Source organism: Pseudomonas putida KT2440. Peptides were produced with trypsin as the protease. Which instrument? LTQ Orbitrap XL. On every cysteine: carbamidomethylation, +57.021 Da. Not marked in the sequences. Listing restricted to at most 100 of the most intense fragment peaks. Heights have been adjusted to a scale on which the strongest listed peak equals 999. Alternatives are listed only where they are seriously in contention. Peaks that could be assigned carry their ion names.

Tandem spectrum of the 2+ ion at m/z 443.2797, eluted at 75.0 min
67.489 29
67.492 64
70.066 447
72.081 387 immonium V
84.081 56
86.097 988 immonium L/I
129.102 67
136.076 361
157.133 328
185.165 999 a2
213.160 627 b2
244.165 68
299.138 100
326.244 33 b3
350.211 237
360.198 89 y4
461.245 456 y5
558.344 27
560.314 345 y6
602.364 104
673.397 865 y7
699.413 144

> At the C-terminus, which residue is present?
Residue: arginine (R).

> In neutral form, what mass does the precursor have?
From (m/z − 1.00728) × 2 we get 884.545 Da.

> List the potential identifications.
1. VILVTGAGR, probability 0.99

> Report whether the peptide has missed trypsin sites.
No missed sites.

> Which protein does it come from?
Oxidoreductase (yciK, Q88M12), residues 15 to 23.

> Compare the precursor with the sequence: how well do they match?
The m/z calculates to 443.2795, so the error is +0.6 ppm.

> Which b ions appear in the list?
b2 and b3.